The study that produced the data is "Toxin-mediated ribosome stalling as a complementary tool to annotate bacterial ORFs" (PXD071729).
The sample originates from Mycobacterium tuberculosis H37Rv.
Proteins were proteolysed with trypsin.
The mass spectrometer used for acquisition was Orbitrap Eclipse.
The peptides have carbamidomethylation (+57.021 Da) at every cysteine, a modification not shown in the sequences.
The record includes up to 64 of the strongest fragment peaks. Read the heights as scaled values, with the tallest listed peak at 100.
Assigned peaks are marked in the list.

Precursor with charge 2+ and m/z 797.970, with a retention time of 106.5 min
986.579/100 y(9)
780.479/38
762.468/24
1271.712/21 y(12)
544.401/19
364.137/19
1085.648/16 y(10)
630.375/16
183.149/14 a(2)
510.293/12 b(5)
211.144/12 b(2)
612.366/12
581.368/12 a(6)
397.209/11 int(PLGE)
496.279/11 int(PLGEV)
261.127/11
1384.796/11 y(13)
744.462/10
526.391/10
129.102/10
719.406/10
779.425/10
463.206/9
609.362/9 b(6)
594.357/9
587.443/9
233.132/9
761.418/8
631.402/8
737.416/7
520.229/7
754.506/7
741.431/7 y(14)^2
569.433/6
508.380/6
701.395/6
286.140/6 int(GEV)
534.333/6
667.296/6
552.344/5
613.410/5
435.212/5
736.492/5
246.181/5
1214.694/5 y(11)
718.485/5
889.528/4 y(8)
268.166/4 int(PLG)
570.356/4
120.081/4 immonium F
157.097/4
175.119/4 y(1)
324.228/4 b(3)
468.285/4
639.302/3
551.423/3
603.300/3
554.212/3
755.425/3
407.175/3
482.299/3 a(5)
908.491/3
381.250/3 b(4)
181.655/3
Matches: {"LPLGEVPGQVFIGLR": "99%"}
Calculated monoisotopic mass: 1593.9243 Da | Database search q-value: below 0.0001 | Neutral mass: 1593.925 Da